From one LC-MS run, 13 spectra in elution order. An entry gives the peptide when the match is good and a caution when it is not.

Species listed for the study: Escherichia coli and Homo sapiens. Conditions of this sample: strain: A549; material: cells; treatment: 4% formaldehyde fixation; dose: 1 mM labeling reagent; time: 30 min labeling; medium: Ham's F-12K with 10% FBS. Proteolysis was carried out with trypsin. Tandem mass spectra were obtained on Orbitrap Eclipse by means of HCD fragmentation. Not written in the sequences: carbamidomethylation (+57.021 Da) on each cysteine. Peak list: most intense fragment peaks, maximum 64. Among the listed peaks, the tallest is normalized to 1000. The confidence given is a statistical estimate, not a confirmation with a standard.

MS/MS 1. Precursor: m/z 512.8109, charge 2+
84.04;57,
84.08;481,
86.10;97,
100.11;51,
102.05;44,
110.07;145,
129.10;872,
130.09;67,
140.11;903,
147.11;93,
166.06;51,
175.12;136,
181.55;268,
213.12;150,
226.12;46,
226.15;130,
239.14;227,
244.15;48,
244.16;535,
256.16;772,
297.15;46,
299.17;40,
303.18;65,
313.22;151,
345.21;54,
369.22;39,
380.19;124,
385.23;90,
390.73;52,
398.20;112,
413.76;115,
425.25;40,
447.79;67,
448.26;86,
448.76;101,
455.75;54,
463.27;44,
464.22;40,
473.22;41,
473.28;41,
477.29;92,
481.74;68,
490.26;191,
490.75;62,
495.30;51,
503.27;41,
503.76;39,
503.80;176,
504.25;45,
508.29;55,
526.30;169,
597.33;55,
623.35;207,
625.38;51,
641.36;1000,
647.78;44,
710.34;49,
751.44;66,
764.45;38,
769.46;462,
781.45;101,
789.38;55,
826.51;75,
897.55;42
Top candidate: AK[+56.0262]KPAGATPK
Reliability: 90%
Precursor mass error: -0.4 ppm | Explained intensity: 61% | Taxon: Homo sapiens | Neutral mass: 1023.607 Da | Stretches of unproven order: P4-A5, G6-A7
Peak labels: 84.08 = immonium K-NH3, 129.10 = y1-H2O, 130.09 = y1-NH3, 147.11 = y1, 226.12 = int(PAG), 226.15 = y2-H2O, 239.14 = b2-NH3, 244.16 = y2, 256.16 = b2, 297.15 = int(PAGA), 313.22 = int(K[+56.0262]K), 345.21 = y3, 385.23 = y8++, 398.20 = int(PAGAT), 473.28 = y5, 477.29 = y9++, 503.80 = precursor-H2O++, 526.30 = y6-H2O, 623.35 = y7-H2O, 641.36 = y7, 751.44 = y8-H2O, 769.46 = y8, 781.45 = b8

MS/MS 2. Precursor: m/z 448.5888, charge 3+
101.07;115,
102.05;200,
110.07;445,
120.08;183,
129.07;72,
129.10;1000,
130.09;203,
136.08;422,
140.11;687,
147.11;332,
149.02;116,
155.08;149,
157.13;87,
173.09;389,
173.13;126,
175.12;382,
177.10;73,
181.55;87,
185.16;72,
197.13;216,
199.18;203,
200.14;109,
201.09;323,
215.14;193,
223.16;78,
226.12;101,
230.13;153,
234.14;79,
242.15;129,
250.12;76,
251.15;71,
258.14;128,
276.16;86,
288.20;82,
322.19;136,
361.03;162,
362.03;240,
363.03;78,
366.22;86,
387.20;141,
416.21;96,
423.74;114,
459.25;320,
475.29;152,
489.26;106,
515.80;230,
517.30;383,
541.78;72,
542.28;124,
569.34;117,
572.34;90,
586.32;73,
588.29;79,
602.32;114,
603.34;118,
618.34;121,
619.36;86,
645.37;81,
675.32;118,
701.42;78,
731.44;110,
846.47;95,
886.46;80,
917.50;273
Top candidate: AEIIADKQSGK[+56.0262]K
Reliability: 85%
Alternative assignments: something else (15%)
Precursor mass error: -0.8 ppm | Explained intensity: 38% | Taxon: Homo sapiens | Neutral mass: 1342.745 Da | Stretches of unproven order: A1-E2, S9-K11
Peak labels: 101.07 = immonium Q, 102.05 = immonium E, 129.10 = y1-H2O, 130.09 = y1-NH3, 147.11 = y1, 173.09 = a2, 201.09 = b2, 366.22 = y6++, 423.74 = y7++, 459.25 = y8++, 475.29 = y4, 515.80 = y9++, 572.34 = y10++, 586.32 = y5-NH3, 603.34 = y5, 731.44 = y6, 846.47 = y7, 917.50 = y8

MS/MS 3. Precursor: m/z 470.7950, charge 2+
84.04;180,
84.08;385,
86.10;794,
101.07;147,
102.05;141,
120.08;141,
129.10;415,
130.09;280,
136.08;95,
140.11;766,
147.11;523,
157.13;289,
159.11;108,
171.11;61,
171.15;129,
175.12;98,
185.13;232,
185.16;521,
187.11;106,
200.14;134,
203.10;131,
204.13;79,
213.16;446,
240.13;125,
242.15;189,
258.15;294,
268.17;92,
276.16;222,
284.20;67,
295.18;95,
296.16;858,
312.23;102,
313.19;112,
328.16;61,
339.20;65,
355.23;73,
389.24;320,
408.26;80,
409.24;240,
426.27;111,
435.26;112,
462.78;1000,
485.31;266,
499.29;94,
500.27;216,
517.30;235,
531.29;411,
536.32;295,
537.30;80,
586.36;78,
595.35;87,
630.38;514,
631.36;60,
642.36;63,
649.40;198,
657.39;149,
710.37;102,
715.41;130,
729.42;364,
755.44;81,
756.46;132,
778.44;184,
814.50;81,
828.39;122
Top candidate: ALVATPGK[+56.0262]K
Reliability: 90%
Precursor mass error: +0.1 ppm | Explained intensity: 27% | Taxon: Homo sapiens | Neutral mass: 939.575 Da | Stretches of unproven order: A1-L2, P6-K8
Peak labels: 84.08 = immonium K-NH3, 86.10 = immonium L/I, 129.10 = y1-H2O, 130.09 = y1-NH3, 147.11 = y1, 157.13 = a2, 185.13 = b2, 284.20 = b3, 339.20 = int(PGK[+56.0262]), 355.23 = b4, 426.27 = y8-H2O++, 485.31 = y4, 586.36 = y5, 657.39 = y6, 756.46 = y7

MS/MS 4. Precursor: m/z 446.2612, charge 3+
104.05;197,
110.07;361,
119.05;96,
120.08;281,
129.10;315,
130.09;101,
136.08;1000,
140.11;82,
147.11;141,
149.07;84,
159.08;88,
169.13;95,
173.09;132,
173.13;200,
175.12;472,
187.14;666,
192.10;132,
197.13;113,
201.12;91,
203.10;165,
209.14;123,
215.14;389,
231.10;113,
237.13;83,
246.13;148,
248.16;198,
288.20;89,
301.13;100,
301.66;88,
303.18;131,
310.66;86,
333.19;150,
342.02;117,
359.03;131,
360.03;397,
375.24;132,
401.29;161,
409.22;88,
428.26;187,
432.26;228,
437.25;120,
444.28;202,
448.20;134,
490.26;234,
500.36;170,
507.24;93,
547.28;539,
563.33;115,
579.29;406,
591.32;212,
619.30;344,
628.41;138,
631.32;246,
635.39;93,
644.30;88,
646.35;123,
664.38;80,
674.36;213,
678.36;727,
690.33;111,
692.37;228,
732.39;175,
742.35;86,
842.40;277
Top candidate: HNK[+56.0262]TTAQVLIR
Reliability: 30%
Alternative assignments: something else (70%)
Neutral mass: 1335.762 Da
Peak labels: 110.07 = immonium H, 175.12 = y1, 288.20 = y2, 310.66 = b5-H2O++, 401.29 = y3, 500.36 = y4, 628.41 = y5

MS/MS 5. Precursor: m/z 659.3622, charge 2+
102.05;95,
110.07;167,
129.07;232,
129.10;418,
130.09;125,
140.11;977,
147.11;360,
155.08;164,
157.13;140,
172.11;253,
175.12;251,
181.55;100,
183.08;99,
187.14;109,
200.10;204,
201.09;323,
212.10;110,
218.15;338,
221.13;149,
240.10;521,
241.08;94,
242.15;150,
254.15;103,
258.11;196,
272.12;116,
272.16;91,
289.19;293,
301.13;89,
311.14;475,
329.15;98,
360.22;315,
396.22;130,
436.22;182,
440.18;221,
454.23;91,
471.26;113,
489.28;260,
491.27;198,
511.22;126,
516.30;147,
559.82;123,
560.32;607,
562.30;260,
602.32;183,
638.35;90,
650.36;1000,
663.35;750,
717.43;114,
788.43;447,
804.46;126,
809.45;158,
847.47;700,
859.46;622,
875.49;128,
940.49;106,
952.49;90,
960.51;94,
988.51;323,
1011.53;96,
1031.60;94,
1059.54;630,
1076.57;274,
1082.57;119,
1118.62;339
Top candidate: QASK[+56.0262]K[+56.0262]TAMAAAK
Reliability: 90%
Precursor mass error: -1.8 ppm | Explained intensity: 43% | Taxon: Homo sapiens | Neutral mass: 1316.710 Da | Stretches of unproven order: Q1-A2
Peak labels: 129.10 = y1-H2O, 130.09 = y1-NH3, 147.11 = y1, 172.11 = a2, 183.08 = b2-NH3, 200.10 = b2, 218.15 = y2, 272.16 = y3-NH3, 289.19 = y3, 360.22 = y4, 454.23 = b4-NH3, 471.26 = b4, 491.27 = y5, 516.30 = y9++, 559.82 = y10++, 562.30 = y6, 638.35 = b5-NH3, 650.36 = precursor-H2O++, 663.35 = y7, 809.45 = b7-H2O, 847.47 = y8, 940.49 = b8-H2O, 1011.53 = b9-H2O, 1031.60 = y9, 1082.57 = b10-H2O, 1118.62 = y10

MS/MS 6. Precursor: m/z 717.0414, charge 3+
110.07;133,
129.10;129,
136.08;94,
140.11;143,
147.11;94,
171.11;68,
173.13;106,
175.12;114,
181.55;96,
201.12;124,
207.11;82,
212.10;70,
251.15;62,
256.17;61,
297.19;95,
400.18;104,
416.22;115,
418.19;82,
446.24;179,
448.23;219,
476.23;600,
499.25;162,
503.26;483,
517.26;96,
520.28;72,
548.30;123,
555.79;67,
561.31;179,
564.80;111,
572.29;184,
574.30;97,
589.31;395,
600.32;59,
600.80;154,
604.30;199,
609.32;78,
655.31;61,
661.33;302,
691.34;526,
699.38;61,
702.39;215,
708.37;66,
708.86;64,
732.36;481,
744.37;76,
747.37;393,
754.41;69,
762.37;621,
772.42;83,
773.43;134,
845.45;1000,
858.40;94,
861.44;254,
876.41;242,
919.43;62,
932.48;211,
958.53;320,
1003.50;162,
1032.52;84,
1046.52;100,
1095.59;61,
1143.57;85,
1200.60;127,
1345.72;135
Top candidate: STQTVAK[+56.0262]TTTAAAVASTGPSSR
Reliability: 90%
Precursor mass error: +0.1 ppm | Explained intensity: 32% | Taxon: Homo sapiens | Neutral mass: 2148.102 Da | Stretches of unproven order: S1-T4, A6-K7, T8-A12, P19-S21
Peak labels: 175.12 = y1, 400.18 = b4-H2O, 418.19 = b4, 446.24 = y4, 499.25 = b5-H2O, 503.26 = y5, 517.26 = b5, 564.80 = b11-H2O++, 600.32 = b12-H2O++, 600.80 = b12-NH3++, 604.30 = y6, 609.32 = b12++, 691.34 = y7, 744.37 = y8-H2O, 754.41 = b7-H2O, 762.37 = y8, 772.42 = b7, 861.44 = y9, 932.48 = y10

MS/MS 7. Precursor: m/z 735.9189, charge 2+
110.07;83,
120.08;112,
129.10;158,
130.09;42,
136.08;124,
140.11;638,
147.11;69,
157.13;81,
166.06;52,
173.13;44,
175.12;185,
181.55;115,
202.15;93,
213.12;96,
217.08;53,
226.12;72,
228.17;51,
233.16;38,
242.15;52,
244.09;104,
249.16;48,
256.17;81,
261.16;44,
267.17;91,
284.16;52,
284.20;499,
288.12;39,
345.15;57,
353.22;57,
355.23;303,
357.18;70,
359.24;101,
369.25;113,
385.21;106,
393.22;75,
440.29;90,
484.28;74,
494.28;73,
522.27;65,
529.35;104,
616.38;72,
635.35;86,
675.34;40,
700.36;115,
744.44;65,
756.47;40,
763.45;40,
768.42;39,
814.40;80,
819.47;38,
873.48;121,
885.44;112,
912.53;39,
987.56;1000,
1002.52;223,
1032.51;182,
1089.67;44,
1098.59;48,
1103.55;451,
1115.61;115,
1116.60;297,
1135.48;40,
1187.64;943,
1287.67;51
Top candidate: VK[+56.0262]AEPAK[+56.0262]IEAFR
Reliability: 90%
Precursor mass error: -0.7 ppm | Explained intensity: 51% | Taxon: Homo sapiens | Neutral mass: 1469.823 Da | Stretches of unproven order: V1-K2, P5-A6, A10-F11
Peak labels: 120.08 = immonium F, 175.12 = y1, 228.17 = int(K[+56.0262]A-CO), 256.17 = int(K[+56.0262]A), 267.17 = b2-NH3, 284.20 = b2, 353.22 = int(PAK[+56.0262]), 355.23 = b3, 369.25 = int(AK[+56.0262]I), 385.21 = int(K[+56.0262]AE), 393.22 = y3, 484.28 = b4, 494.28 = y8++, 522.27 = y4, 635.35 = y5, 819.47 = y6, 873.48 = y7-NH3, 987.56 = y8, 1098.59 = y9-H2O, 1116.60 = y9, 1187.64 = y10

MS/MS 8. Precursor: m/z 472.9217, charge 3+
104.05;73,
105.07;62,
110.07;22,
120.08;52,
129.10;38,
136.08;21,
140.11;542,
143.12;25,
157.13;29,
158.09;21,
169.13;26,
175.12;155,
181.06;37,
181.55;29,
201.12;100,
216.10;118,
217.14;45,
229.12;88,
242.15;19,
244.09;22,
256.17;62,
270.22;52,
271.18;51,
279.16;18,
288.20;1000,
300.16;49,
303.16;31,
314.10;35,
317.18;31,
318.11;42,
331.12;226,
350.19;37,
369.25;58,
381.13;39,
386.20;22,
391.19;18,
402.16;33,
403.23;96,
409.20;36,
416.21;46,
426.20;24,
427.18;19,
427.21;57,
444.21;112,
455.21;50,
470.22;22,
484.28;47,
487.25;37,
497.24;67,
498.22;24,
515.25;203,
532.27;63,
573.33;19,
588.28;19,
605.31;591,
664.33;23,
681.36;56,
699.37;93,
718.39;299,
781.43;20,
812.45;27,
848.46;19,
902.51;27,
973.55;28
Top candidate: SQDLAK[+56.0262]IMADIR
Reliability: 90%
Precursor mass error: -0.7 ppm | Explained intensity: 73% | Taxon: Homo sapiens | Neutral mass: 1415.743 Da | Stretches of unproven order: S1-Q2, M8-A9
Peak labels: 104.05 = immonium M, 158.09 = y1-NH3, 175.12 = y1, 201.12 = int(DL-CO), 216.10 = b2, 229.12 = int(DL), 244.09 = int(QD), 256.17 = int(AK[+56.0262]), 271.18 = y2-NH3, 288.20 = y2, 300.16 = int(DLA), 303.16 = y5++, 314.10 = b3-NH3, 318.11 = int(MAD), 331.12 = b3, 350.19 = b6++, 369.25 = int(LAK[+56.0262]), 386.20 = y3-NH3, 403.23 = y3, 416.21 = a4, 426.20 = b4-H2O, 427.18 = b4-NH3, 444.21 = b4, 484.28 = int(DLAK[+56.0262]), 487.25 = a5, 497.24 = b5-H2O, 498.22 = b5-NH3, 515.25 = b5, 588.28 = y5-NH3, 605.31 = y5, 681.36 = b6-H2O, 699.37 = b6, 718.39 = y6, 812.45 = b7, 902.51 = y7, 973.55 = y8

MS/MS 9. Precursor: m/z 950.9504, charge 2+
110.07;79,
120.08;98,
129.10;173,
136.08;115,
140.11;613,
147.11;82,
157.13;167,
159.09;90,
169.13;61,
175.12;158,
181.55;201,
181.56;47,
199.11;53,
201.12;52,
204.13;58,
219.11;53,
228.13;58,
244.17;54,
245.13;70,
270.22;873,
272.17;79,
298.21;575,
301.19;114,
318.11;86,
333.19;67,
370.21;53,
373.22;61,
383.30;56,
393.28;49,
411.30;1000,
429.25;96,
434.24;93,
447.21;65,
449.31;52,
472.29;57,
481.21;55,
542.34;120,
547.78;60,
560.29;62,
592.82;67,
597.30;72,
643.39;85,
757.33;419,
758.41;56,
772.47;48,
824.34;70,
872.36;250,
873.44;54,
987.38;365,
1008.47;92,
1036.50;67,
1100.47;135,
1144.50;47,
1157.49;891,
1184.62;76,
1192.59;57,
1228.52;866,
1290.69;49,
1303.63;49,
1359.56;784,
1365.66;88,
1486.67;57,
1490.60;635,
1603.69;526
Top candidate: K[+56.0262]LLMMAGIDDCYTSAR
Reliability: 85%
Alternative assignments: something else (15%)
Precursor mass error: -1.6 ppm | Explained intensity: 70% | Taxon: Homo sapiens | Neutral mass: 1899.886 Da | Stretches of unproven order: K1-L2, S14-A15
Peak labels: 136.08 = immonium Y, 157.13 = a1, 175.12 = y1, 245.13 = int(LM), 270.22 = a2, 298.21 = b2, 333.19 = y3, 383.30 = a3, 393.28 = b3-H2O, 411.30 = b3, 434.24 = y4, 447.21 = int(LMMA), 542.34 = b4, 597.30 = y5, 757.33 = y6, 872.36 = y7, 987.38 = y8, 1100.47 = y9, 1157.49 = y10, 1228.52 = y11, 1359.56 = y12, 1490.60 = y13, 1603.69 = y14

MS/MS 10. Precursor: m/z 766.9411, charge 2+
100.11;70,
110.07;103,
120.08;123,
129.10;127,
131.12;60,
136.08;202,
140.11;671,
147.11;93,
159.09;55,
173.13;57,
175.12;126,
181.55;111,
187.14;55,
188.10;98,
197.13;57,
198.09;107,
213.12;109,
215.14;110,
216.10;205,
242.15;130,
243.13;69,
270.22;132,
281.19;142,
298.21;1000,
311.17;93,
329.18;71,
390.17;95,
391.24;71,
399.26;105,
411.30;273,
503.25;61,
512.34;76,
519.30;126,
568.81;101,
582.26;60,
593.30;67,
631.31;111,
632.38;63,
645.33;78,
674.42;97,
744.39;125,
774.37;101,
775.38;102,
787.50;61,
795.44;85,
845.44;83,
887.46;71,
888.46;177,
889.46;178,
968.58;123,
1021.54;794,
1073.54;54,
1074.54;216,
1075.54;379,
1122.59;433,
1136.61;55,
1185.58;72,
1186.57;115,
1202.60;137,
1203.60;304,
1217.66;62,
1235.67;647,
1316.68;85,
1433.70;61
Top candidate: LK[+56.0262]LTPEYLQLMK
Reliability: 90%
Precursor mass error: -0.5 ppm | Explained intensity: 51% | Taxon: Homo sapiens | Neutral mass: 1531.868 Da | Stretches of unproven order: L1-K2, P5-E6, L10-M11
Peak labels: 129.10 = y1-H2O, 136.08 = immonium Y, 147.11 = y1, 187.14 = int(LT-CO), 197.13 = int(LT-H2O), 215.14 = int(LT), 242.15 = int(LQ), 270.22 = a2, 281.19 = b2-NH3, 298.21 = b2, 390.17 = int(PEY), 391.24 = y3, 399.26 = int(K[+56.0262]LT), 411.30 = b3, 503.25 = int(PEYL), 512.34 = b4, 519.30 = y4, 631.31 = int(PEYLQ), 632.38 = y5, 744.39 = int(PEYLQL), 795.44 = y6, 1021.54 = y8, 1122.59 = y9, 1217.66 = y10-H2O, 1235.67 = y10

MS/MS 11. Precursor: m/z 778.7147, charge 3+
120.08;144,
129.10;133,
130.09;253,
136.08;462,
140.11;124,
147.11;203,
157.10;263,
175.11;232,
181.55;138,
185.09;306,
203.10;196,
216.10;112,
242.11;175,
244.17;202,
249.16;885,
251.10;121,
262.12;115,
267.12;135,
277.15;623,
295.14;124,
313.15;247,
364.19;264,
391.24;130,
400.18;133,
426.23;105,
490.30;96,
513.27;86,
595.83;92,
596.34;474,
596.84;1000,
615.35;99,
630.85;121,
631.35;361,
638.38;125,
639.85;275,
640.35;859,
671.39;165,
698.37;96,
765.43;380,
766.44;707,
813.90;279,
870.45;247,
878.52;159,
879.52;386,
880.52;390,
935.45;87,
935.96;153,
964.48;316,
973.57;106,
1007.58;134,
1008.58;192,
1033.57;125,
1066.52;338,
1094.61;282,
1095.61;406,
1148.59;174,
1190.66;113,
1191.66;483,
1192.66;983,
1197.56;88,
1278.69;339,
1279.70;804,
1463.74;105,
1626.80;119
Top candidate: TTGFGMIYDSLDYAK[+56.0262]KNEPK
Reliability: 80%
Alternative assignments: TTGFGMIYDSLDYAKK[+56.0262]NEPK (10%)
The peaks do not settle the modification site.
Taxon: Homo sapiens | Neutral mass: 2333.122 Da
Peak labels (first sequence): 120.08 = immonium F, 129.10 = y1-H2O, 130.09 = y1-NH3, 136.08 = immonium Y, 147.11 = y1, 175.11 = a2, 185.09 = b2-H2O, 203.10 = b2, 242.11 = b3-H2O, 244.17 = y2, 262.12 = int(GFG), 615.35 = y5, 631.35 = y10++, 813.90 = y13++, 870.45 = y14++, 935.96 = y15++, 964.48 = y16++, 1033.57 = y8, 1066.52 = y18++, 1148.59 = y9, 1463.74 = y12, 1626.80 = y13

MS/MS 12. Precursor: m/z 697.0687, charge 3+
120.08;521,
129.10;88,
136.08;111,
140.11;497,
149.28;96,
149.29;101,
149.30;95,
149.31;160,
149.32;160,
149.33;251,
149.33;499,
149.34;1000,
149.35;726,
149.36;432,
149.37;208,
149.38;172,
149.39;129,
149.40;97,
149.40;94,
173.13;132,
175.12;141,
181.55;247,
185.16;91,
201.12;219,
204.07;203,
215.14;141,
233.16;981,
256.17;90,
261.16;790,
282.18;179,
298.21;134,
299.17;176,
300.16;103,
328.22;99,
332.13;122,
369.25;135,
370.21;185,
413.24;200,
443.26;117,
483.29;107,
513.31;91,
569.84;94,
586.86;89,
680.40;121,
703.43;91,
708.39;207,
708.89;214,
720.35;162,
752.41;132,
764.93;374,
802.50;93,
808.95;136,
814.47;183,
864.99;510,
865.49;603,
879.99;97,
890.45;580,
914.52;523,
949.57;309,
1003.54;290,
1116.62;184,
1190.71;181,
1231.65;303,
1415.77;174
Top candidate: FLVTVIK[+56.0262]DLLGLCEQKR selected as M+1
Reliability: 90%
Explained intensity: 42% | Taxon: Homo sapiens | Neutral mass: 2088.184 Da (M+1 peak) | Stretches of unproven order: F1-L2, V5-I6, G11-L12, C13-K16
Peak labels: 120.08 = immonium F, 175.12 = y1, 233.16 = a2, 261.16 = b2, 413.24 = int(IK[+56.0262]D), 443.26 = b4-H2O, 708.39 = y11++, 708.89 = y11++ 13C, 720.35 = y5, 814.47 = y13++, 864.99 = y14++, 865.49 = y14++ 13C, 890.45 = y7, 914.52 = y15++, 1003.54 = y8, 1116.62 = y9, 1231.65 = y10, 1415.77 = y11

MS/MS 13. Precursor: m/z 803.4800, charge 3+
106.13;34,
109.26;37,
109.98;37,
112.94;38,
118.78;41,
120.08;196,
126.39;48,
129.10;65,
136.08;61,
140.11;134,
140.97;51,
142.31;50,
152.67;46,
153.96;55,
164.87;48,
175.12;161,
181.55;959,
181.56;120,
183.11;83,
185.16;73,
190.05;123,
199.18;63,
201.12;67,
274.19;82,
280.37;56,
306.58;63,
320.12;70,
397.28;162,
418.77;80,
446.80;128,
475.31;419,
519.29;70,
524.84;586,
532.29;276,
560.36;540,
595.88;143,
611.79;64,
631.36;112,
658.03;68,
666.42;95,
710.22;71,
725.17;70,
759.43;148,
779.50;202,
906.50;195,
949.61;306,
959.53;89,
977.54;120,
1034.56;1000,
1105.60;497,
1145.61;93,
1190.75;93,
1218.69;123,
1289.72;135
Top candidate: LVK[+56.0262]PTAIIGVAAIAGAFTEQILR
Reliability: 45%
Alternative assignments: something else (55%)
Neutral mass: 2407.418 Da
Peak labels: 120.08 = immonium F, 175.12 = y1, 185.16 = a2, 397.28 = b3, 446.80 = b8++, 475.31 = b9++, 524.84 = b10++, 560.36 = b11++, 595.88 = b12++, 666.42 = b6, 759.43 = y6, 779.50 = b7, 906.50 = y7, 949.61 = b9, 959.53 = y8-H2O, 977.54 = y8, 1034.56 = y9, 1105.60 = y10, 1190.75 = b12, 1218.69 = y11, 1289.72 = y12